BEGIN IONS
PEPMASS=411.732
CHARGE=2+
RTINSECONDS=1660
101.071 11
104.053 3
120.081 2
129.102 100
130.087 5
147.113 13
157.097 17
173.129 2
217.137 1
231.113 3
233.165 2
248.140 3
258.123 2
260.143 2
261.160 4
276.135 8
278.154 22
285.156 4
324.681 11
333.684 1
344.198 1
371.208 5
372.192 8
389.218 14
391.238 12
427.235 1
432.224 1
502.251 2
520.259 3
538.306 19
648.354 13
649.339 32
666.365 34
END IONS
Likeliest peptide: GVQFLMK
Probability correct: 99%
Not ruled out: nothing close
Modified residues: none | Calculated monoisotopic mass: 821.4469 Da | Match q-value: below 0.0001 | Taxon: Cellulophaga lytica | Residues whose order the peaks leave open: G1-V2
Explained peaks: 101.07 -> imm(Q), 104.05 -> imm(M), 120.08 -> imm(F), 129.10 -> a2, 130.09 -> y1-NH3, 147.11 -> y1, 157.10 -> b2, 233.17 -> internal FL-CO, 248.14 -> internal QF-CO, 260.14 -> y2-H2O, 261.16 -> internal FL, 276.14 -> internal QF, 278.15 -> y2, 285.16 -> b3, 333.68 -> y5++, 389.22 -> internal QFL, 391.24 -> y3, 432.22 -> b4, 520.26 -> internal QFLM, 538.31 -> y4, 649.34 -> y5-NH3, 666.37 -> y5

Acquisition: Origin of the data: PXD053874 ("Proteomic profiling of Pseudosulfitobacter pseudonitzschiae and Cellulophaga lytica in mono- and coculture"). Species listed for the study: Cellulophaga lytica and Pseudosulfitobacter pseudonitzschiae. The sample: material: cells from agar colonies; medium: RMAR agar (1.2% agar). Protease used: trypsin. Acquisition: HCD on Orbitrap Exploris 480.